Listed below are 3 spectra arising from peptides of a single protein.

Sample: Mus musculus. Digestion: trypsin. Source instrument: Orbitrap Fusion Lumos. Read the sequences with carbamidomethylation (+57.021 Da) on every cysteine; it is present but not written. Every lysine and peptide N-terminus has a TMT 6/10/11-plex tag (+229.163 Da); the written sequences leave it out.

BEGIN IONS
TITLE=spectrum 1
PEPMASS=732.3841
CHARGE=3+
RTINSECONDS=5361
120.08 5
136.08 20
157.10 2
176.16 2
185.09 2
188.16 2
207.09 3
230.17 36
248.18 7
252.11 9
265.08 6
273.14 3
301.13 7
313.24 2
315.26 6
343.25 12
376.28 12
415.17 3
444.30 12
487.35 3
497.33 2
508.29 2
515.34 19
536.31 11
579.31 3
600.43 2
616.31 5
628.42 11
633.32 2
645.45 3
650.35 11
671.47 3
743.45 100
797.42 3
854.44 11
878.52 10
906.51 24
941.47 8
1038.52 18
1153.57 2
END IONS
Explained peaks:
mz,ion
743.45,b5
230.17,intact tag
906.51,b6
136.08,immonium Y
515.34,b3
1038.52,y7
343.25,b1
444.30,b2
376.28,y1
650.35,y3
536.31,y2
628.42,b4
854.44,y5
878.52,a6
252.11,internal HN
941.47,y6
301.13,internal YH
315.26,a1
120.08,immonium F
797.42,y4
579.31,b8^2
415.17,internal YHN
487.35,a3
273.14,internal YH-CO
497.33,b3-H2O
600.43,a4
633.32,y3-NH3
185.09,internal PS
157.10,internal PS-CO
Putative IDs:
  LTALDYHNPSGFNCK, probability 0.99

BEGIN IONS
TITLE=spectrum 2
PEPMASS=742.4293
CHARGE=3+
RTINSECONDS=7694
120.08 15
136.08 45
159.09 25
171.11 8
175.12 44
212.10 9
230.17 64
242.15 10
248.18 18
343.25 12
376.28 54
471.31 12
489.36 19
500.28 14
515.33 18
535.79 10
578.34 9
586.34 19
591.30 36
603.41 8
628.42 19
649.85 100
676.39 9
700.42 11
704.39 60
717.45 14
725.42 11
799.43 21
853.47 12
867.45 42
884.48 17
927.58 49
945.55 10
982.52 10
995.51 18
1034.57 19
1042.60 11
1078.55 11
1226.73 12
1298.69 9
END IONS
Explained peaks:
mz,ion
649.85,b9^2
230.17,intact tag
927.58,y8
175.12,y1
159.09,immonium W
799.43,b11^2
586.34,b3
628.42,y6
515.33,y5
884.48,b13^2
500.28,b6^2
343.25,b1
853.47,b5-NH3
1226.73,y11
471.31,b2
725.42,b4-NH3
1042.60,y9
982.52,b6-NH3
535.79,b7^2
242.15,internal GLA
1298.69,b9
171.11,internal LG
Putative IDs:
  IQDRQEAIDWLLGLAVR, probability 0.99

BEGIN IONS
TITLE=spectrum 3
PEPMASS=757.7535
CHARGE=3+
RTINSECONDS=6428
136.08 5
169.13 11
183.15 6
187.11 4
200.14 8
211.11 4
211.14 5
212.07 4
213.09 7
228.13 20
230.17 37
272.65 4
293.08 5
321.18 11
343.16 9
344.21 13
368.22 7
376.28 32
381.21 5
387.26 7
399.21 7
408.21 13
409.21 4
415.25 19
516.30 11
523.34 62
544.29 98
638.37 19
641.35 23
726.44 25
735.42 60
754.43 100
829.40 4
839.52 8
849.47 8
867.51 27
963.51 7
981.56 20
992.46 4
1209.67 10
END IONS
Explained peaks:
mz,ion
754.43,b5
544.29,b3
523.34,y2
735.42,y4
230.17,intact tag
376.28,y1
867.51,b6
726.44,a5
641.35,b4
228.13,internal IN
981.56,b7
415.25,b2
638.37,y3
344.21,b1
516.30,a3
1209.67,b9
343.16,internal NLD
200.14,internal IN-CO
849.47,y5
839.52,a6
213.09,internal PD
387.26,a2
963.51,y6
368.22,y4^2
183.15,internal PL-CO
211.14,internal PL
Putative IDs:
  NAEPLINLDVNNPDFK, probability 0.99

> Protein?
RNA transcription, translation and transport factor protein (RTRAF, Q9CQE8).

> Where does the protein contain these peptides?
LTALDYHNPSGFNCK (6-20), IQDRQEAIDWLLGLAVR (73-89), NAEPLINLDVNNPDFK (116-131).

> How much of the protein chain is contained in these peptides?
Coverage: 48 of 244 residues, 20%.